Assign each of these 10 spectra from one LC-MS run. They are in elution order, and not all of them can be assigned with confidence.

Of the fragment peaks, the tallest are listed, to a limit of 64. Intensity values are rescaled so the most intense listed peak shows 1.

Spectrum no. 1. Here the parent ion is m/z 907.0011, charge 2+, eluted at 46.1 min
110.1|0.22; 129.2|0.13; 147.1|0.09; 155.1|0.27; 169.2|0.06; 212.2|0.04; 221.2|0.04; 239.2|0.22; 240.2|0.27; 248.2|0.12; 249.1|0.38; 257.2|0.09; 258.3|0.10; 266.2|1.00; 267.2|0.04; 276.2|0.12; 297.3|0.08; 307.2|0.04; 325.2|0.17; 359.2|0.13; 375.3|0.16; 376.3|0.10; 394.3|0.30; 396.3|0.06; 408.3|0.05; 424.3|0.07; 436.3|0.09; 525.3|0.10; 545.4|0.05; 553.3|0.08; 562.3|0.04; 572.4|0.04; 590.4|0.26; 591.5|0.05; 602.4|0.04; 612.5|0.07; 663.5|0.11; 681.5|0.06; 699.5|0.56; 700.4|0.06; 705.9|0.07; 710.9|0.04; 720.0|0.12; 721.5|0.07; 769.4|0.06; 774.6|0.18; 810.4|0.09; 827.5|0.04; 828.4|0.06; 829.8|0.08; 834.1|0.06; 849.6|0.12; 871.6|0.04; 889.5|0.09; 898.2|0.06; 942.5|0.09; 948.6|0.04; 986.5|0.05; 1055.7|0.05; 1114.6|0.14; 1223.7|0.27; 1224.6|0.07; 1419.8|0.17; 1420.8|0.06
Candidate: HQKPVPALN[Deamidated]QPGGIVEK
Confidence: 90%
Other contenders: HQKPVPALNQ[Deamidated]PGGIVEK (5%)
Localization is not certain.
Elemental formula: C81H133N23O24; Theoretical neutral mass: 1811.9894 Da; Measured neutral mass: 1811.988 Da
Labelled peaks, taking the likeliest candidate:
110.1|0.22 ?; 129.2|0.13 y(1)-H2O; 147.1|0.09 y(1); 155.1|0.27 ?; 169.2|0.06 ?; 212.2|0.04 ?; 221.2|0.04 ?; 239.2|0.22 ?; 240.2|0.27 ?; 248.2|0.12 b(2)-H2O; 249.1|0.38 b(2)-NH3; 257.2|0.09 ?; 258.3|0.10 ?; 266.2|1.00 b(2); 267.2|0.04 ?; 276.2|0.12 y(2); 297.3|0.08 ?; 307.2|0.04 ?; 325.2|0.17 ?; 359.2|0.13 ?; 375.3|0.16 y(3); 376.3|0.10 ?; 394.3|0.30 b(3); 396.3|0.06 ?; 408.3|0.05 ?; 424.3|0.07 ?; 436.3|0.09 b(8)++; 525.3|0.10 ?; 545.4|0.05 y(5); 553.3|0.08 ?; 562.3|0.04 a(5); 572.4|0.04 b(5)-H2O; 590.4|0.26 b(5); 591.5|0.05 b(5) iso1; 602.4|0.04 y(6); 612.5|0.07 y(12)++; 663.5|0.11 b(13)++; 681.5|0.06 y(7)-H2O; 699.5|0.56 y(7); 700.4|0.06 y(7) iso1; 705.9|0.07 ?; 710.9|0.04 ?; 720.0|0.12 b(14)++; 721.5|0.07 ?; 769.4|0.06 b(15)++; 774.6|0.18 y(15)++; 810.4|0.09 y(8)-NH3; 827.5|0.04 y(8); 828.4|0.06 ?; 829.8|0.08 ?; 834.1|0.06 b(16)++; 849.6|0.12 ?; 871.6|0.04 b(8); 889.5|0.09 ?; 898.2|0.06 parent-H2O++; 942.5|0.09 y(9); 948.6|0.04 ?; 986.5|0.05 b(9); 1055.7|0.05 y(10); 1114.6|0.14 b(10); 1223.7|0.27 y(12); 1224.6|0.07 y(12) iso1; 1419.8|0.17 y(14); 1420.8|0.06 ?

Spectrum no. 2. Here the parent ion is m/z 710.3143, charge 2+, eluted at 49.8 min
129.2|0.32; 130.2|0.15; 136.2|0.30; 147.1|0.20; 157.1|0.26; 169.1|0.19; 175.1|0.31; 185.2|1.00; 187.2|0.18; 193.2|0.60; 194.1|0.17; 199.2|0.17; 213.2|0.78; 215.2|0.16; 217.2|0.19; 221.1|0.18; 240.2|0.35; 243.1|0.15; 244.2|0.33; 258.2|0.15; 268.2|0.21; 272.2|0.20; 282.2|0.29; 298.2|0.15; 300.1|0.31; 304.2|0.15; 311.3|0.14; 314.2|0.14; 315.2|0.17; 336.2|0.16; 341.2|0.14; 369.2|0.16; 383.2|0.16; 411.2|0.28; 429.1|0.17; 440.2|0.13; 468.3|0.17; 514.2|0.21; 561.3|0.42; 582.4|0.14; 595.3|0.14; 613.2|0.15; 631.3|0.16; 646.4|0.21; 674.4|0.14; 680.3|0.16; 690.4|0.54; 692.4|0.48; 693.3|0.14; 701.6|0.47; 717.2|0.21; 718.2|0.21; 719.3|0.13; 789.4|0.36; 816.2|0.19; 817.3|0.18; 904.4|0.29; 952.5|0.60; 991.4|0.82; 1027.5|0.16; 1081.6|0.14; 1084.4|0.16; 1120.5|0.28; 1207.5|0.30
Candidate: [Delta:H(2)C(2)]-DASESDVEGSLER
Confidence: 80%
Other contenders: -
Measured neutral mass: 1418.614 Da
Labelled peaks:
129.2|0.32 ?; 130.2|0.15 ?; 136.2|0.30 ?; 147.1|0.20 ?; 157.1|0.26 y(1)-H2O; 169.1|0.19 ?; 175.1|0.31 y(1); 185.2|1.00 a(2); 187.2|0.18 ?; 193.2|0.60 ?; 194.1|0.17 ?; 199.2|0.17 ?; 213.2|0.78 b(2); 215.2|0.16 ?; 217.2|0.19 ?; 221.1|0.18 ?; 240.2|0.35 ?; 243.1|0.15 ?; 244.2|0.33 ?; 258.2|0.15 ?; 268.2|0.21 ?; 272.2|0.20 a(3); 282.2|0.29 b(3)-H2O; 298.2|0.15 ?; 300.1|0.31 b(3); 304.2|0.15 y(2); 311.3|0.14 ?; 314.2|0.14 ?; 315.2|0.17 ?; 336.2|0.16 ?; 341.2|0.14 ?; 369.2|0.16 ?; 383.2|0.16 ?; 411.2|0.28 b(4)-H2O; 429.1|0.17 b(4); 440.2|0.13 ?; 468.3|0.17 ?; 514.2|0.21 ?; 561.3|0.42 y(5); 582.4|0.14 ?; 595.3|0.14 ?; 613.2|0.15 b(6)-H2O; 631.3|0.16 b(6); 646.4|0.21 ?; 674.4|0.14 ?; 680.3|0.16 ?; 690.4|0.54 y(6); 692.4|0.48 ?; 693.3|0.14 ?; 701.6|0.47 parent-H2O++; 717.2|0.21 ?; 718.2|0.21 ?; 719.3|0.13 ?; 789.4|0.36 y(7); 816.2|0.19 ?; 817.3|0.18 ?; 904.4|0.29 y(8); 952.5|0.60 ?; 991.4|0.82 y(9); 1027.5|0.16 ?; 1081.6|0.14 ?; 1084.4|0.16 ?; 1120.5|0.28 y(10); 1207.5|0.30 y(11)

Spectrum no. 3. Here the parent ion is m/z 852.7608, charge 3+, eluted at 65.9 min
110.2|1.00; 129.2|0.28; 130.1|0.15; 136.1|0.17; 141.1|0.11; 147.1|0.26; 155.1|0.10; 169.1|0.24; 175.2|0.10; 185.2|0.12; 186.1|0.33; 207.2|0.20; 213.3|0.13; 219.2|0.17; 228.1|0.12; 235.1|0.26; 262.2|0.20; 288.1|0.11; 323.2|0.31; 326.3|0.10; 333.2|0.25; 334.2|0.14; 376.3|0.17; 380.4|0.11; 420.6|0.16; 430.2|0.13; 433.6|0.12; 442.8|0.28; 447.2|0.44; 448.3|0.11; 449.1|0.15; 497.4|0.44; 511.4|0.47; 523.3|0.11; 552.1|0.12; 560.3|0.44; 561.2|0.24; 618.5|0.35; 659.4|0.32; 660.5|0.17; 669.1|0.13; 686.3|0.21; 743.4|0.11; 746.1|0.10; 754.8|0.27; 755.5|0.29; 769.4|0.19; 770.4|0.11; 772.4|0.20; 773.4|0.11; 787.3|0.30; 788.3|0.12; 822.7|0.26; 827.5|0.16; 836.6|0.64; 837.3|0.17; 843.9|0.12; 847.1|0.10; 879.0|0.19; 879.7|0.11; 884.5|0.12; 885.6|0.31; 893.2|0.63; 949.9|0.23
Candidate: HK[Carbamidomethyl]AEYTPHVDTGDYIIVLNADK
Confidence: 60%
Other contenders: H[Carbamidomethyl]KAEYTPHVDTGDYIIVLNADK (15%)
Localization is not certain.
Measured neutral mass: 2555.261 Da
Labelled peaks, taking the likeliest candidate:
110.2|1.00 imm H; 129.2|0.28 ?; 130.1|0.15 ?; 136.1|0.17 imm Y; 141.1|0.11 ?; 147.1|0.26 y(1); 155.1|0.10 ?; 169.1|0.24 ?; 175.2|0.10 ?; 185.2|0.12 ?; 186.1|0.33 ?; 207.2|0.20 ?; 213.3|0.13 ?; 219.2|0.17 ?; 228.1|0.12 ?; 235.1|0.26 ?; 262.2|0.20 y(2) or b(4)++; 288.1|0.11 ?; 323.2|0.31 b(2); 326.3|0.10 ?; 333.2|0.25 y(3); 334.2|0.14 ?; 376.3|0.17 b(3)-H2O; 380.4|0.11 ?; 420.6|0.16 ?; 430.2|0.13 y(4)-NH3; 433.6|0.12 ?; 442.8|0.28 b(7)++; 447.2|0.44 y(4); 448.3|0.11 y(4) iso1; 449.1|0.15 ?; 497.4|0.44 ?; 511.4|0.47 b(8)++; 523.3|0.11 b(4); 552.1|0.12 ?; 560.3|0.44 y(5); 561.2|0.24 ?; 618.5|0.35 b(10)++; 659.4|0.32 y(6); 660.5|0.17 y(6) iso1; 669.1|0.13 b(11)++; 686.3|0.21 b(5); 743.4|0.11 ?; 746.1|0.10 ?; 754.8|0.27 b(13)++; 755.5|0.29 ?; 769.4|0.19 ?; 770.4|0.11 ?; 772.4|0.20 y(7); 773.4|0.11 y(7) iso1; 787.3|0.30 b(6); 788.3|0.12 b(6) iso1; 822.7|0.26 ?; 827.5|0.16 ?; 836.6|0.64 b(14)++; 837.3|0.17 y(15)++; 843.9|0.12 ?; 847.1|0.10 parent-H2O+++; 879.0|0.19 ?; 879.7|0.11 ?; 884.5|0.12 ?; 885.6|0.31 y(8); 893.2|0.63 b(15)++; 949.9|0.23 ?

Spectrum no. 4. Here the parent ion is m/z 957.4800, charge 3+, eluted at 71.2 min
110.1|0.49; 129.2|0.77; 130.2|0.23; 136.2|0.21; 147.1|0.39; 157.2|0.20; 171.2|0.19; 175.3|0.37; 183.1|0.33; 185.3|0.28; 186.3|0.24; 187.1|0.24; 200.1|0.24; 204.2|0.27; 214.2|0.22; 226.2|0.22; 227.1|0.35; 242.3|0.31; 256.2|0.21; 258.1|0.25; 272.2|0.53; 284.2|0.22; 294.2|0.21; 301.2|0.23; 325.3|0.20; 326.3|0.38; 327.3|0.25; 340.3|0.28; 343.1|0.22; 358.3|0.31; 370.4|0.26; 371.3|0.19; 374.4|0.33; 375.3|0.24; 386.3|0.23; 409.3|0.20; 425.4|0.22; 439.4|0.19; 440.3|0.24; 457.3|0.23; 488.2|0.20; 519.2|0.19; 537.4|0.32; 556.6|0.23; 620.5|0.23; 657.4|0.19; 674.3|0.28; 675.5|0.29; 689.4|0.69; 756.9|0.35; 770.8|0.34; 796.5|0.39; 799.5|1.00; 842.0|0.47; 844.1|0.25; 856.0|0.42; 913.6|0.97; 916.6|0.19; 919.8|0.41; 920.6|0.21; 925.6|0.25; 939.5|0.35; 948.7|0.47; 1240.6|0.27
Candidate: no peptide assigned
Measured neutral mass: 2869.418 Da

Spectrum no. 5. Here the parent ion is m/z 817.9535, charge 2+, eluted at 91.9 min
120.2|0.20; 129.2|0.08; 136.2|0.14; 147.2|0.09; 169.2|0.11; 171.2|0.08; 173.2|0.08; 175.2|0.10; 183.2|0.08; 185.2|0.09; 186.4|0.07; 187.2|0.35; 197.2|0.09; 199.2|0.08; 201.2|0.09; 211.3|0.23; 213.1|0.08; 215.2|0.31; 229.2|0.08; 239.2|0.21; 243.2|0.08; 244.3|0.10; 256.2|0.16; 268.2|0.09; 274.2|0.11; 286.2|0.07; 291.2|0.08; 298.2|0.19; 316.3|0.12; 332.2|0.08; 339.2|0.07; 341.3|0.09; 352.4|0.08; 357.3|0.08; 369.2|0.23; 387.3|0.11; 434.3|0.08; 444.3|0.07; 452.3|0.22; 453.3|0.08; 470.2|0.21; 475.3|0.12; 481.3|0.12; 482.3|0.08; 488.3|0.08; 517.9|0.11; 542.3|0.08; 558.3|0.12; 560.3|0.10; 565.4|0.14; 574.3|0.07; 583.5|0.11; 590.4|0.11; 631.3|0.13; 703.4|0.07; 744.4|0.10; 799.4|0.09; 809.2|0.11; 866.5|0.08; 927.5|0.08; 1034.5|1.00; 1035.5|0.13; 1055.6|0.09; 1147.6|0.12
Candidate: TLTATLPAYLN[Deamidated]ALSGK
Confidence: 98%
Other contenders: -
Elemental formula: C74H123N17O24; Theoretical neutral mass: 1633.8927 Da; Measured neutral mass: 1633.892 Da
Labelled peaks:
120.2|0.20 ?; 129.2|0.08 y(1)-H2O; 136.2|0.14 imm Y; 147.2|0.09 y(1); 169.2|0.11 ?; 171.2|0.08 ?; 173.2|0.08 ?; 175.2|0.10 ?; 183.2|0.08 ?; 185.2|0.09 ?; 186.4|0.07 ?; 187.2|0.35 a(2); 197.2|0.09 b(2)-H2O; 199.2|0.08 ?; 201.2|0.09 ?; 211.3|0.23 ?; 213.1|0.08 ?; 215.2|0.31 b(2); 229.2|0.08 ?; 239.2|0.21 ?; 243.2|0.08 ?; 244.3|0.10 ?; 256.2|0.16 ?; 268.2|0.09 ?; 274.2|0.11 y(3)-NH3; 286.2|0.07 ?; 291.2|0.08 y(3); 298.2|0.19 b(3)-H2O; 316.3|0.12 b(3); 332.2|0.08 ?; 339.2|0.07 ?; 341.3|0.09 ?; 352.4|0.08 ?; 357.3|0.08 ?; 369.2|0.23 b(4)-H2O; 387.3|0.11 b(4); 434.3|0.08 ?; 444.3|0.07 ?; 452.3|0.22 ?; 453.3|0.08 ?; 470.2|0.21 b(5)-H2O; 475.3|0.12 y(5); 481.3|0.12 ?; 482.3|0.08 ?; 488.3|0.08 b(5); 517.9|0.11 y(10)++; 542.3|0.08 ?; 558.3|0.12 ?; 560.3|0.10 ?; 565.4|0.14 ?; 574.3|0.07 y(11)++; 583.5|0.11 b(6)-H2O; 590.4|0.11 y(6); 631.3|0.13 ?; 703.4|0.07 y(7); 744.4|0.10 ?; 799.4|0.09 ?; 809.2|0.11 parent-H2O++; 866.5|0.08 y(8); 927.5|0.08 ?; 1034.5|1.00 y(10); 1035.5|0.13 y(10) iso1; 1055.6|0.09 ?; 1147.6|0.12 y(11)

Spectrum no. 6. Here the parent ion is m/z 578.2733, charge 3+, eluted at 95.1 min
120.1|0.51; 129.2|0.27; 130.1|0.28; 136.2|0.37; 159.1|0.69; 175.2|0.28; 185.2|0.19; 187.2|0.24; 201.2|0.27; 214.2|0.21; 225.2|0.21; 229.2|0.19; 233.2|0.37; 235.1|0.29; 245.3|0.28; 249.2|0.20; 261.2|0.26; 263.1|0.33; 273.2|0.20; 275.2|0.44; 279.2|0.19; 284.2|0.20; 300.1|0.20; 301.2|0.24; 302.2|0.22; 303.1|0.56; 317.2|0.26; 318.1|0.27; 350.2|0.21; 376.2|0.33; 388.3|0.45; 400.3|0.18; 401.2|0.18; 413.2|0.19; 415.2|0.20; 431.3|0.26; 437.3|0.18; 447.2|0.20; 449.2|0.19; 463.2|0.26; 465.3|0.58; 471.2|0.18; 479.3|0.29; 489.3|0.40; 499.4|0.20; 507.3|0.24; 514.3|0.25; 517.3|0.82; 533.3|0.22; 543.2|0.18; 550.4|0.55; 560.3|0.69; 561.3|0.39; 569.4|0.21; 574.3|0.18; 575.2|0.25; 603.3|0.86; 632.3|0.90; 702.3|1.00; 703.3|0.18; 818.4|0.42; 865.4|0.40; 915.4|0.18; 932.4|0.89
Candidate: [Delta:H(2)C(2)]-EFWNVVNWDEAAAR
Confidence: 90%
Other contenders: -
Theoretical neutral mass: 1731.8005 Da; Measured neutral mass: 1731.798 Da
Labelled peaks:
120.1|0.51 imm F; 129.2|0.27 ?; 130.1|0.28 ?; 136.2|0.37 ?; 159.1|0.69 imm W; 175.2|0.28 y(1); 185.2|0.19 ?; 187.2|0.24 ?; 201.2|0.27 ?; 214.2|0.21 ?; 225.2|0.21 ?; 229.2|0.19 ?; 233.2|0.37 ?; 235.1|0.29 ?; 245.3|0.28 ?; 249.2|0.20 ?; 261.2|0.26 ?; 263.1|0.33 ?; 273.2|0.20 ?; 275.2|0.44 a(2); 279.2|0.19 ?; 284.2|0.20 ?; 300.1|0.20 y(3)-NH3; 301.2|0.24 ?; 302.2|0.22 ?; 303.1|0.56 b(2); 317.2|0.26 y(3); 318.1|0.27 ?; 350.2|0.21 ?; 376.2|0.33 ?; 388.3|0.45 y(4); 400.3|0.18 ?; 401.2|0.18 ?; 413.2|0.19 ?; 415.2|0.20 ?; 431.3|0.26 ?; 437.3|0.18 ?; 447.2|0.20 ?; 449.2|0.19 ?; 463.2|0.26 ?; 465.3|0.58 ?; 471.2|0.18 b(3)-H2O; 479.3|0.29 ?; 489.3|0.40 b(3); 499.4|0.20 ?; 507.3|0.24 ?; 514.3|0.25 ?; 517.3|0.82 y(5); 533.3|0.22 ?; 543.2|0.18 ?; 550.4|0.55 ?; 560.3|0.69 ?; 561.3|0.39 ?; 569.4|0.21 ?; 574.3|0.18 ?; 575.2|0.25 a(4); 603.3|0.86 b(4); 632.3|0.90 y(6); 702.3|1.00 b(5); 703.3|0.18 b(5) iso1; 818.4|0.42 y(7); 865.4|0.40 ?; 915.4|0.18 b(7) or y(8)-NH3; 932.4|0.89 y(8)

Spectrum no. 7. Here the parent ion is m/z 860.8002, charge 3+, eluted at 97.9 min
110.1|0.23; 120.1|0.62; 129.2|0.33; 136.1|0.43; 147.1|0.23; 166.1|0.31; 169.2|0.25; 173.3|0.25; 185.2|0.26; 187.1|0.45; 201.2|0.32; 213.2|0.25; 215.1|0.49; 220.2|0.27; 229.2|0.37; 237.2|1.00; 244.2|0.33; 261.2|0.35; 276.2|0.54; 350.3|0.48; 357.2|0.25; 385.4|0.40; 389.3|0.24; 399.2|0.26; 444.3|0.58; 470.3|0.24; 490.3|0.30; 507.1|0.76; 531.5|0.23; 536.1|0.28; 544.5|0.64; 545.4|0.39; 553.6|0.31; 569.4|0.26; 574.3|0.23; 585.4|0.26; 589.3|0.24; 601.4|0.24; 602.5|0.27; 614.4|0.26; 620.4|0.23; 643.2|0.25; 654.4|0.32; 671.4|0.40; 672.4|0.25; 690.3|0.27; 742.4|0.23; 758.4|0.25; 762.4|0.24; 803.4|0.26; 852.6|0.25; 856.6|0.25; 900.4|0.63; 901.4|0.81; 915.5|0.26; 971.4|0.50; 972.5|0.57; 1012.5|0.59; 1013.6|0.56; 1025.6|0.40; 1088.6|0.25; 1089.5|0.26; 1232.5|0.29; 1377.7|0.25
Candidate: VHIINLEK[Carbamidomethyl]TVPMFNEALAELNK
Confidence: 70%
Other contenders: -
Measured neutral mass: 2579.379 Da
Labelled peaks:
110.1|0.23 imm H; 120.1|0.62 imm F; 129.2|0.33 y(1)-H2O; 136.1|0.43 ?; 147.1|0.23 y(1); 166.1|0.31 ?; 169.2|0.25 ?; 173.3|0.25 ?; 185.2|0.26 ?; 187.1|0.45 ?; 201.2|0.32 ?; 213.2|0.25 ?; 215.1|0.49 ?; 220.2|0.27 ?; 229.2|0.37 ?; 237.2|1.00 b(2); 244.2|0.33 ?; 261.2|0.35 y(2); 276.2|0.54 ?; 350.3|0.48 b(3); 357.2|0.25 y(3)-NH3; 385.4|0.40 ?; 389.3|0.24 ?; 399.2|0.26 ?; 444.3|0.58 y(8)++; 470.3|0.24 ?; 490.3|0.30 ?; 507.1|0.76 ?; 531.5|0.23 ?; 536.1|0.28 ?; 544.5|0.64 ?; 545.4|0.39 ?; 553.6|0.31 b(9)++; 569.4|0.26 ?; 574.3|0.23 y(5); 585.4|0.26 ?; 589.3|0.24 ?; 601.4|0.24 ?; 602.5|0.27 ?; 614.4|0.26 ?; 620.4|0.23 ?; 643.2|0.25 ?; 654.4|0.32 ?; 671.4|0.40 ?; 672.4|0.25 ?; 690.3|0.27 b(6); 742.4|0.23 ?; 758.4|0.25 y(7); 762.4|0.24 ?; 803.4|0.26 ?; 852.6|0.25 ?; 856.6|0.25 ?; 900.4|0.63 ?; 901.4|0.81 ?; 915.5|0.26 ?; 971.4|0.50 ?; 972.5|0.57 ?; 1012.5|0.59 ?; 1013.6|0.56 ?; 1025.6|0.40 ?; 1088.6|0.25 b(9)-NH3; 1089.5|0.26 ?; 1232.5|0.29 ?; 1377.7|0.25 ?

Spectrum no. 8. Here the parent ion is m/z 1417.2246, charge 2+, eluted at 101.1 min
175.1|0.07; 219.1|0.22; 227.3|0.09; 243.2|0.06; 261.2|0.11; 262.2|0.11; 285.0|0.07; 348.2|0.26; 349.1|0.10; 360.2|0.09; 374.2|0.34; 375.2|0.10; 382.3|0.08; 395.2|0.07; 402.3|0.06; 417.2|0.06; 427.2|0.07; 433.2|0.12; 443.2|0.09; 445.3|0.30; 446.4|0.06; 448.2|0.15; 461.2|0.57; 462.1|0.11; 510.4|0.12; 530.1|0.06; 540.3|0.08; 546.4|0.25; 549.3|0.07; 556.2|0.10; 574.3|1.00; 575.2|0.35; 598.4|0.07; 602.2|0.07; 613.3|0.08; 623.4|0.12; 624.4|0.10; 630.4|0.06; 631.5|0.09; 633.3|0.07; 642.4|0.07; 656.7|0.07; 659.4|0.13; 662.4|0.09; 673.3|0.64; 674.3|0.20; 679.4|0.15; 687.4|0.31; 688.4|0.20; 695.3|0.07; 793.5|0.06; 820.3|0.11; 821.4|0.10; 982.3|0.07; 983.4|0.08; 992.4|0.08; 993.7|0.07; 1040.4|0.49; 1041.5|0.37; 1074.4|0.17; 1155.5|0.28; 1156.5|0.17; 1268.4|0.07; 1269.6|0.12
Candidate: IIM[Oxidation]AEIPSPLGNITVIN[Deamidated]GYFPQGESR
Confidence: 98%
Other contenders: -
Elemental formula: C127H201N31O40S; Theoretical neutral mass: 2832.4368 Da; Measured neutral mass: 2832.435 Da
Labelled peaks:
175.1|0.07 y(1); 219.1|0.22 ?; 227.3|0.09 b(2); 243.2|0.06 ?; 261.2|0.11 ?; 262.2|0.11 y(2); 285.0|0.07 ?; 348.2|0.26 ?; 349.1|0.10 ?; 360.2|0.09 ?; 374.2|0.34 b(3); 375.2|0.10 b(3) iso1; 382.3|0.08 ?; 395.2|0.07 ?; 402.3|0.06 ?; 417.2|0.06 a(4); 427.2|0.07 b(4)-H2O; 433.2|0.12 ?; 443.2|0.09 ?; 445.3|0.30 b(4); 446.4|0.06 b(4) iso1; 448.2|0.15 y(4); 461.2|0.57 ?; 462.1|0.11 ?; 510.4|0.12 ?; 530.1|0.06 ?; 540.3|0.08 ?; 546.4|0.25 a(5); 549.3|0.07 ?; 556.2|0.10 b(5)-H2O; 574.3|1.00 b(5); 575.2|0.35 b(5) iso1; 598.4|0.07 ?; 602.2|0.07 ?; 613.3|0.08 ?; 623.4|0.12 ?; 624.4|0.10 ?; 630.4|0.06 ?; 631.5|0.09 ?; 633.3|0.07 ?; 642.4|0.07 ?; 656.7|0.07 ?; 659.4|0.13 a(6); 662.4|0.09 ?; 673.3|0.64 y(6); 674.3|0.20 y(6) iso1; 679.4|0.15 ?; 687.4|0.31 b(6); 688.4|0.20 ?; 695.3|0.07 ?; 793.5|0.06 ?; 820.3|0.11 y(7); 821.4|0.10 ?; 982.3|0.07 y(18)++; 983.4|0.08 y(8); 992.4|0.08 ?; 993.7|0.07 ?; 1040.4|0.49 y(9); 1041.5|0.37 y(9) iso1; 1074.4|0.17 ?; 1155.5|0.28 y(10); 1156.5|0.17 y(10) iso1; 1268.4|0.07 ?; 1269.6|0.12 ?

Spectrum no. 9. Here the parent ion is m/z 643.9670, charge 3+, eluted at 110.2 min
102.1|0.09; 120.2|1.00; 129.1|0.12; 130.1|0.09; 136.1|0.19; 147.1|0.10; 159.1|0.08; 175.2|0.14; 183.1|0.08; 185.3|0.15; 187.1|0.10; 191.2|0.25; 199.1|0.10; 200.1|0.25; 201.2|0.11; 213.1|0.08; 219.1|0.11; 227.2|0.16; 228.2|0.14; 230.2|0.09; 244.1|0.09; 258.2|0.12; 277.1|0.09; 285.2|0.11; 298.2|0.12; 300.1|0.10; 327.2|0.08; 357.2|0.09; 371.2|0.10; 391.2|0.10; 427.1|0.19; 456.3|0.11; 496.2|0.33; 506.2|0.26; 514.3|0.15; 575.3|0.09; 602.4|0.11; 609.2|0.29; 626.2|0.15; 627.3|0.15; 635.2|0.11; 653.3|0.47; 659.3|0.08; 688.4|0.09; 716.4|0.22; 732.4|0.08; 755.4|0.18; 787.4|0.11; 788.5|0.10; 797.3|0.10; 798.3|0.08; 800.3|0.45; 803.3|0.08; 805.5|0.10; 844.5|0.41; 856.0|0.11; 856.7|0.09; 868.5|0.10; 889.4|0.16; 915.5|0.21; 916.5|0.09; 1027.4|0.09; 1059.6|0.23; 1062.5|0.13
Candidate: [Delta:H(2)C(2)]-EAAESLFENLFFSEDR
Confidence: 85%
Other contenders: -
Theoretical neutral mass: 1928.8792 Da; Measured neutral mass: 1928.879 Da
Labelled peaks:
102.1|0.09 ?; 120.2|1.00 imm F; 129.1|0.12 ?; 130.1|0.09 ?; 136.1|0.19 ?; 147.1|0.10 ?; 159.1|0.08 ?; 175.2|0.14 y(1); 183.1|0.08 ?; 185.3|0.15 ?; 187.1|0.10 ?; 191.2|0.25 ?; 199.1|0.10 a(2); 200.1|0.25 ?; 201.2|0.11 ?; 213.1|0.08 ?; 219.1|0.11 ?; 227.2|0.16 b(2); 228.2|0.14 ?; 230.2|0.09 ?; 244.1|0.09 ?; 258.2|0.12 ?; 277.1|0.09 ?; 285.2|0.11 ?; 298.2|0.12 b(3); 300.1|0.10 ?; 327.2|0.08 y(5)++; 357.2|0.09 ?; 371.2|0.10 ?; 391.2|0.10 ?; 427.1|0.19 b(4); 456.3|0.11 ?; 496.2|0.33 b(5)-H2O; 506.2|0.26 y(4); 514.3|0.15 b(5) or y(8)++; 575.3|0.09 ?; 602.4|0.11 ?; 609.2|0.29 b(6)-H2O; 626.2|0.15 ?; 627.3|0.15 b(6); 635.2|0.11 ?; 653.3|0.47 y(5); 659.3|0.08 ?; 688.4|0.09 ?; 716.4|0.22 ?; 732.4|0.08 ?; 755.4|0.18 ?; 787.4|0.11 ?; 788.5|0.10 ?; 797.3|0.10 ?; 798.3|0.08 ?; 800.3|0.45 y(6); 803.3|0.08 ?; 805.5|0.10 ?; 844.5|0.41 ?; 856.0|0.11 ?; 856.7|0.09 ?; 868.5|0.10 ?; 889.4|0.16 ?; 915.5|0.21 ?; 916.5|0.09 ?; 1027.4|0.09 y(8); 1059.6|0.23 ?; 1062.5|0.13 ?

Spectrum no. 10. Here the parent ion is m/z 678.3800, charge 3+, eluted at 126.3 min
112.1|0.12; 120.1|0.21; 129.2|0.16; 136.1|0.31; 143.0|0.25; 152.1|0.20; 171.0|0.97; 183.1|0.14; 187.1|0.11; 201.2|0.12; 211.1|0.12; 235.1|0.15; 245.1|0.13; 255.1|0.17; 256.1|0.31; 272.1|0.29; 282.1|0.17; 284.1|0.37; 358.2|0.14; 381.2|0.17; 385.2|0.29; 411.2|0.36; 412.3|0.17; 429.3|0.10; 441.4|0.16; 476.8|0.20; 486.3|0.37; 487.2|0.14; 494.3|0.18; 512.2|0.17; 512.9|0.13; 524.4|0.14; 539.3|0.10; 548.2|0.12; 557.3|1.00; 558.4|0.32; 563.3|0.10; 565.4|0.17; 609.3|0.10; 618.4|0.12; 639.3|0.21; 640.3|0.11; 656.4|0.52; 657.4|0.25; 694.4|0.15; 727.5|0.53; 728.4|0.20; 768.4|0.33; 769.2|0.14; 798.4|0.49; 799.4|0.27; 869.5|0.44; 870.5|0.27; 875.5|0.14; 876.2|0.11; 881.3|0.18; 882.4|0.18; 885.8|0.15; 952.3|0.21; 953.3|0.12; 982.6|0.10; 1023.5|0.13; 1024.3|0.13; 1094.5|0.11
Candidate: [Delta:H(2)C(2)]-SGIPLAELDELAAAVATLPR
Confidence: 85%
Other contenders: -
Theoretical neutral mass: 2032.1205 Da; Measured neutral mass: 2032.118 Da
Labelled peaks:
112.1|0.12 ?; 120.1|0.21 ?; 129.2|0.16 ?; 136.1|0.31 ?; 143.0|0.25 a(2); 152.1|0.20 ?; 171.0|0.97 b(2); 183.1|0.14 ?; 187.1|0.11 ?; 201.2|0.12 ?; 211.1|0.12 ?; 235.1|0.15 ?; 245.1|0.13 ?; 255.1|0.17 y(2)-NH3; 256.1|0.31 a(3); 272.1|0.29 y(2); 282.1|0.17 ?; 284.1|0.37 b(3); 358.2|0.14 ?; 381.2|0.17 b(4); 385.2|0.29 y(3); 411.2|0.36 ?; 412.3|0.17 ?; 429.3|0.10 ?; 441.4|0.16 ?; 476.8|0.20 ?; 486.3|0.37 y(4); 487.2|0.14 y(4) iso1; 494.3|0.18 b(5); 512.2|0.17 ?; 512.9|0.13 ?; 524.4|0.14 ?; 539.3|0.10 y(5)-H2O; 548.2|0.12 ?; 557.3|1.00 y(5); 558.4|0.32 y(5) iso1; 563.3|0.10 ?; 565.4|0.17 b(6); 609.3|0.10 b(12)-H2O++; 618.4|0.12 b(12)++; 639.3|0.21 y(6)-NH3; 640.3|0.11 y(6)-NH3 iso1; 656.4|0.52 y(6); 657.4|0.25 y(6) iso1; 694.4|0.15 b(7); 727.5|0.53 y(7); 728.4|0.20 y(7) iso1; 768.4|0.33 ?; 769.2|0.14 ?; 798.4|0.49 y(8); 799.4|0.27 y(8) iso1; 869.5|0.44 y(9); 870.5|0.27 y(9) iso1; 875.5|0.14 y(17)++; 876.2|0.11 ?; 881.3|0.18 ?; 882.4|0.18 ?; 885.8|0.15 ?; 952.3|0.21 ?; 953.3|0.12 ?; 982.6|0.10 y(10); 1023.5|0.13 ?; 1024.3|0.13 ?; 1094.5|0.11 ?

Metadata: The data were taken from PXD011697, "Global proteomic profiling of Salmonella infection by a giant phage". Sample origin: Salmonella phage SPN3US. Sample conditions: material: cells; medium: M9CA medium with glucose. The peptides come from proteins digested with trypsin. Note that the instrument was Orbitrap Fusion Lumos. MS2 resolution: low (0.5 m/z tolerance).